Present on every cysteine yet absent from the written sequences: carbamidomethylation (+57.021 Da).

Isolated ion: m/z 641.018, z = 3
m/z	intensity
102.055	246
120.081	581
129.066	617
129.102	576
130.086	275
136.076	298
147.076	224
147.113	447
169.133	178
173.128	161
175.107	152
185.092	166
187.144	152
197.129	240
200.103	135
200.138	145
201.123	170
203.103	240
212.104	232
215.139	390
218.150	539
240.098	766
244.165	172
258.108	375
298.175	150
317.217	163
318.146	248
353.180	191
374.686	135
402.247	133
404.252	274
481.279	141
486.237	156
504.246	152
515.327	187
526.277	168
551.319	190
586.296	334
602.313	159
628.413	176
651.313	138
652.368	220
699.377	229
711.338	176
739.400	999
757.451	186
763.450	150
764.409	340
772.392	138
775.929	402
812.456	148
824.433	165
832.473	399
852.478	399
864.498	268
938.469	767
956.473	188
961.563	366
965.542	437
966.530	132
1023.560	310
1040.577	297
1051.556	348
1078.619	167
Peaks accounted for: y7 739.400 | b8-H2O 938.469 | b2-H2O 240.098 | imm(F) 120.081 | y1-H2O 129.102 | y2 218.150 | y1 147.113 | y14++ 775.929 | y15++ 832.473 | y8 852.478 | b2 258.108 | b9-H2O 1051.556 | y1-NH3 130.086 | y4 404.252 | a1 102.055 | y6 652.368 | b3-H2O 353.180 | y5 551.319 | b8 956.473 | b6-H2O 711.338 | y2-NH3 201.123 | b9-H2O++ 526.277 | b7-H2O 824.433 | y3 317.217 | y2-H2O 200.138
Best match: EQLSDRLNILSTFSVAK [99%]
Calculated mass: 1920.0316 Da
Intensity explained: 52%
Cleavages seen: 11 of 16
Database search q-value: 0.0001
Protein match: Endoplasmic reticulum resident protein 29 C-terminal domain-containing protein (DPMN_016028, A0A9D4N8X0)
Residues: 38-54
Order not fixed by the main ion series: E1-Q2, S4-N8

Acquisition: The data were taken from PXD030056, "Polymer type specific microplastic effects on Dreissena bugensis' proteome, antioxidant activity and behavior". The sample is from Dreissena rostriformis bugensis. Recorded for this sample: material: digestive gland. Proteins were subjected to digestion with trypsin. Data acquired on Q Exactive HF-X.